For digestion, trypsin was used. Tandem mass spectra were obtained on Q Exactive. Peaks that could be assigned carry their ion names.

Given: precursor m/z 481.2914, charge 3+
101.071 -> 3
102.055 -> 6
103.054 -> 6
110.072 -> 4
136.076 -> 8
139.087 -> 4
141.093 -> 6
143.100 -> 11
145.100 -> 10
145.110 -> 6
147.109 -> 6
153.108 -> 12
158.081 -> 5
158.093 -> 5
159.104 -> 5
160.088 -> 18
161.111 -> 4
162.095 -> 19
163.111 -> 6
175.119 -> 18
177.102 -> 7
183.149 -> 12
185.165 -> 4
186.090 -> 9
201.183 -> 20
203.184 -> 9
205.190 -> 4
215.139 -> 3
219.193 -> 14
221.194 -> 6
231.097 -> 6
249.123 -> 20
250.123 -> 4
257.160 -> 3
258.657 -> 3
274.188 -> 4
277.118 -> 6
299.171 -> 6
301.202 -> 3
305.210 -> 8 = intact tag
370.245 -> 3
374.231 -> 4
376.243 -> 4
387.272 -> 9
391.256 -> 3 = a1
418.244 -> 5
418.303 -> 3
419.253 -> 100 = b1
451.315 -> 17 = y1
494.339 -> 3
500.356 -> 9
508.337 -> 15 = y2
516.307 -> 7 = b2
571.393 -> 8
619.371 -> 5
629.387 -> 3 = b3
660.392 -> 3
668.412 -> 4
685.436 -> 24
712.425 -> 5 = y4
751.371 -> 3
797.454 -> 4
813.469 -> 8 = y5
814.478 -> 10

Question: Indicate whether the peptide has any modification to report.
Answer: Yes. Mods: an iTRAQ 8-plex tag on the N-terminus and an iTRAQ 8-plex tag on K8.

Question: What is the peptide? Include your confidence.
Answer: [iTRAQ8plex]-NPITGFGK[iTRAQ8plex]
Confidence: 0.99
Lower-ranked matches: none

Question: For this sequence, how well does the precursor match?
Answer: The calculated m/z is 481.2923, so the error is -1.8 ppm.

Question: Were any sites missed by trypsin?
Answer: No.